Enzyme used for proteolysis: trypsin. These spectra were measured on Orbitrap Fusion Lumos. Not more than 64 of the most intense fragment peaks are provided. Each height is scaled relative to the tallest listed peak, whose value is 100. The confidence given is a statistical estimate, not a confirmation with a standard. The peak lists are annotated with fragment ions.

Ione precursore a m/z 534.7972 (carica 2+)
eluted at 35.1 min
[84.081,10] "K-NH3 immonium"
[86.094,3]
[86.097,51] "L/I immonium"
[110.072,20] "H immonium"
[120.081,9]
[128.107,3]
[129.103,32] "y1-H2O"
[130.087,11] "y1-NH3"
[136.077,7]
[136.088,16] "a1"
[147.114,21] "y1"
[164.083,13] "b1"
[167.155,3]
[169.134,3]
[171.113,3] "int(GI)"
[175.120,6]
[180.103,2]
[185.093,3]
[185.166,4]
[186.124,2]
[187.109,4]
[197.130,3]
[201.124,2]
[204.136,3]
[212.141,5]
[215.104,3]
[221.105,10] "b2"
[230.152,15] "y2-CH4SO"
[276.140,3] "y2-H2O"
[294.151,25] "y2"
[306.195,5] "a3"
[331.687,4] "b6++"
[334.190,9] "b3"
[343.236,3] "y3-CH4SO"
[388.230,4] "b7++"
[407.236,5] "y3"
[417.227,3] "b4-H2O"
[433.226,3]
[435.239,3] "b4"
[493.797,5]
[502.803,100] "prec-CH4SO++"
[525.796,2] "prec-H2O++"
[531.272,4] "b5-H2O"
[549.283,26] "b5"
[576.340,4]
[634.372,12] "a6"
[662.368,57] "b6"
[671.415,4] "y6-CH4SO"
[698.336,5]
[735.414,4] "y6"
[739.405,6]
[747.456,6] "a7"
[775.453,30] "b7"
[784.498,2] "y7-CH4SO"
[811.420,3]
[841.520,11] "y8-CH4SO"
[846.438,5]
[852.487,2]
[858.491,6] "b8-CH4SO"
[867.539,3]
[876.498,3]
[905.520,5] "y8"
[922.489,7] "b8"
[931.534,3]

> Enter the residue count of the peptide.
It contains 9 residues.

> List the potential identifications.
[+26.0157]-HGITNLLM[+15.9949]K
Match probability: 0.90